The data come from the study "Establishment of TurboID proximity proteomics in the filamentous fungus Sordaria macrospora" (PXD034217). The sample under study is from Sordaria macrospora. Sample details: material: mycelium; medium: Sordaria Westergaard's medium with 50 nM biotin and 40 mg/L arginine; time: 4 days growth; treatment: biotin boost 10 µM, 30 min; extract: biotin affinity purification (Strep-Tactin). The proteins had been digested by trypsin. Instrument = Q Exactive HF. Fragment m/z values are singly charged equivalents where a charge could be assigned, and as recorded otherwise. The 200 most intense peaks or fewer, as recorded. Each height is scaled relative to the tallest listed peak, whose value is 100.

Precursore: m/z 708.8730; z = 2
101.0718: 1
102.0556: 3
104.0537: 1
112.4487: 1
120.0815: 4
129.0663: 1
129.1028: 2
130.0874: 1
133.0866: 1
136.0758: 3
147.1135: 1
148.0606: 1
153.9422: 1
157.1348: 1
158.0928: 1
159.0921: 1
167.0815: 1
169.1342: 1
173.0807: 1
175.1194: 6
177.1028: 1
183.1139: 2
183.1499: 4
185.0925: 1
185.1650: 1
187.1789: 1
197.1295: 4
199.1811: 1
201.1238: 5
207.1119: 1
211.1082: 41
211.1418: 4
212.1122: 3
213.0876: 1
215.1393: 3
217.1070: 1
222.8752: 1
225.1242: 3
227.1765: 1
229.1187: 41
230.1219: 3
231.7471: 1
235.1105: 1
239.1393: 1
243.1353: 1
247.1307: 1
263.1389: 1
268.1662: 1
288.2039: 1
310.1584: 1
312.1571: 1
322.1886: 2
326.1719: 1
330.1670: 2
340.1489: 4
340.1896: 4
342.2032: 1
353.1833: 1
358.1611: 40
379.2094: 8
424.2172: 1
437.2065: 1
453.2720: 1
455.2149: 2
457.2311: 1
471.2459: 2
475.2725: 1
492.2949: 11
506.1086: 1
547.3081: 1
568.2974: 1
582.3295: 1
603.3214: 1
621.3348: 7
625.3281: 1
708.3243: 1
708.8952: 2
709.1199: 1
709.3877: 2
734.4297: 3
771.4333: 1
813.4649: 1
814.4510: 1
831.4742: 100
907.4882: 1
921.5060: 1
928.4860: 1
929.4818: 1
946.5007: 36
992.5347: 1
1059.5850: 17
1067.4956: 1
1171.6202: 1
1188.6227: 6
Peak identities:
- 102.06: a1
- 120.08: Imm-F
- 158.09: y1-NH3
- 175.12: y1
- 185.09: int DP-CO
- 201.12: a2
- 211.11: b2-H2O
- 212.11: b2-H2O M+1
- 213.09: int DP
- 215.14: int EI-CO
- 225.12: int EI-H2O
- 229.12: b2
- 230.12: b2 M+1
- 243.14: int EI
- 322.19: y2
- 326.17: int IDP
- 330.17: a3
- 340.15: b3-H2O
- 340.19: int PLE
- 342.20: int VEI
- 358.16: b3
- 379.21: y3
- 453.27: int PLEL
- 455.21: int EIDP
- 457.23: int VEID
- 471.25: b4
- 475.27: y4-NH3
- 492.29: y4
- 603.32: y5-H2O
- 621.33: y5
- 813.46: y7-H2O
- 814.45: y7-NH3
- 831.47: y7
- 928.49: y8-H2O
- 929.48: y8-NH3
- 946.50: y8
- 1059.59: y9
- 1188.62: y10
Peptide matches:
  [Acetyl]-SVEIDPLELGFR 0.99
Molecular formula: C64H101N15O21 | Share of listed intensity explained: 88% | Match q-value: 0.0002 | Protein: MSP domain-containing protein (SMACR_05523, A0A8S9A087) | Location: 2-13 | Species: Sordaria macrospora | Observed mass: 1415.731 Da